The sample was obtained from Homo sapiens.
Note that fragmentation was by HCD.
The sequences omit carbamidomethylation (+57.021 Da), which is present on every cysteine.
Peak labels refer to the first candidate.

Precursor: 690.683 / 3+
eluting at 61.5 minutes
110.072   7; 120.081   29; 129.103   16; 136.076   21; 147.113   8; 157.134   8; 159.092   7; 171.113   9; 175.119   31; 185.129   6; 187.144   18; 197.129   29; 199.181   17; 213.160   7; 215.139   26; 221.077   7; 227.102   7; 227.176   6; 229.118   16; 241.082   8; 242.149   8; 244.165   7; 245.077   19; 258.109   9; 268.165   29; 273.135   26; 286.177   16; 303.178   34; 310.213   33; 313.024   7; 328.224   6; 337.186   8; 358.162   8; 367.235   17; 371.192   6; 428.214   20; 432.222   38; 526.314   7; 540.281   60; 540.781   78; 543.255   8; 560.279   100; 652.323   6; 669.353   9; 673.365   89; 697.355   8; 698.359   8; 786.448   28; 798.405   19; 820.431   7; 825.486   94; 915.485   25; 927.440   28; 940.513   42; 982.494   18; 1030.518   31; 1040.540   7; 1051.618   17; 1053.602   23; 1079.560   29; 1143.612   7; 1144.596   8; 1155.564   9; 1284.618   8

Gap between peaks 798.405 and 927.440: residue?
The spacing comes out at 129.035. That corresponds to glutamate (E), residue mass 129.043.

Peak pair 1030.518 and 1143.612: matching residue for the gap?
Observed 113.094, residue mass 113.084, matched to leucine or isoleucine (L/I).

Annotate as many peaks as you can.
175.12 = y1 | 303.18 = y2 | 432.22 = y3 | 560.28 = y4 | 673.37 = y5 | 337.19 = y5(2+) | 786.45 = y6 | 915.49 = y7 | 1030.52 = y8 | 1143.61 = y9 | 171.11 = b2 | 428.21 = b4 | 669.35 = b6 | 798.41 = b7 | 927.44 = b8 | 1155.56 = b10 | 543.26 = y4-NH3 | 652.32 = b6-NH3 | 358.16 = internal EID | 371.19 = internal QEI

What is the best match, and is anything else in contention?
VAQEIQEEIDELLQEQR
Chance of being right: 99%
Lower-ranked matches: -